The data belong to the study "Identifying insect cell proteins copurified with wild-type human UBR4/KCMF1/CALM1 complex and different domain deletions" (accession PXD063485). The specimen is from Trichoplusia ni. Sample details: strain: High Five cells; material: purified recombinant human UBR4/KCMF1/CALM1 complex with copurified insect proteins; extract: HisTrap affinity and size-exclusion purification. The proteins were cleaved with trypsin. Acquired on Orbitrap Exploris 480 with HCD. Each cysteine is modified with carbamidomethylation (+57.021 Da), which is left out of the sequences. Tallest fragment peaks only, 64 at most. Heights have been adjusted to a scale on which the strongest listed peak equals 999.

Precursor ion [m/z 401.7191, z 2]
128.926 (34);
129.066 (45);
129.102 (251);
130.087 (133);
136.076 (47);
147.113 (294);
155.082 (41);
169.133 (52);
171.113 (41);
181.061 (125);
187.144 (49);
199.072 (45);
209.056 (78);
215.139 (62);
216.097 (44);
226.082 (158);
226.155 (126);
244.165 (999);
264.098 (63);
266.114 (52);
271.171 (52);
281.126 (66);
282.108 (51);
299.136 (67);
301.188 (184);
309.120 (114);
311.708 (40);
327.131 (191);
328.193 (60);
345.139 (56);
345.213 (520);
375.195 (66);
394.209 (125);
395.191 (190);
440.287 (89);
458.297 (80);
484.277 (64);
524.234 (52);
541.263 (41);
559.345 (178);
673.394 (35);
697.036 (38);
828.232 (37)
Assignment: ENTLTPK (high)
Mods: none
Chemical formula: C34H59N9O13
Error: +0.5 ppm
Share of listed intensity explained: 67%
Organism: Trichoplusia ni
Neutral mass: 801.424 Da
Peak annotations: 244.17 y2, 345.21 y3, 147.11 y1, 129.10 y1-H2O, 327.13 b3-H2O, 559.35 y5, 226.08 b2-H2O, 130.09 y1-NH3, 226.16 y2-H2O, 440.29 y4-H2O, 458.30 y4, 215.14 internal TL, 328.19 y6-H2O++, 345.14 b3, 271.17 y5-H2O++, 187.14 internal TL-CO, 216.10 a2, 541.26 b5-H2O, 673.39 y6